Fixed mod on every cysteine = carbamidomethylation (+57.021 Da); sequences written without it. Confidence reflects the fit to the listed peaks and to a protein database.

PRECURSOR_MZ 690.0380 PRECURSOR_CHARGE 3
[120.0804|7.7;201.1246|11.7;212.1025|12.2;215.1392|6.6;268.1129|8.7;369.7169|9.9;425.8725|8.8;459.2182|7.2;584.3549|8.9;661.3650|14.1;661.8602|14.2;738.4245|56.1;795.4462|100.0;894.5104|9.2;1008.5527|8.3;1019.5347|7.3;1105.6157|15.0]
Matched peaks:
m/z 120.08: imm(F)
m/z 201.12: int. TV
m/z 212.10: int. PN
m/z 215.14: b2
m/z 369.72: y7 2+
m/z 584.35: y5
m/z 738.42: y7
m/z 795.45: y8
m/z 894.51: y9
m/z 1008.55: y10
m/z 1105.62: y11
Peptide matches:
#1 ITVFQTCLPNVGPGALQPR (confidence 90%)
PTMs: only the fixed ones
Molecular formula: C92H150N26O26S
Calculated monoisotopic mass: 2067.0935 Da
Backbone bonds with an ion: 7 of 18
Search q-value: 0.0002

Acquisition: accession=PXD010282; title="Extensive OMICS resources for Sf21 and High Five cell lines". Species in the dataset: Spodoptera frugiperda and Trichoplusia ni. The sample: strain: High Five; material: cells; extract: tryptic peptides, high pH reversed-phase prefractionated; method: MaxQuant Andromeda peak list, HCD FTMS. Proteolytic enzyme: trypsin. Note that fragments of known charge are reported as if singly charged.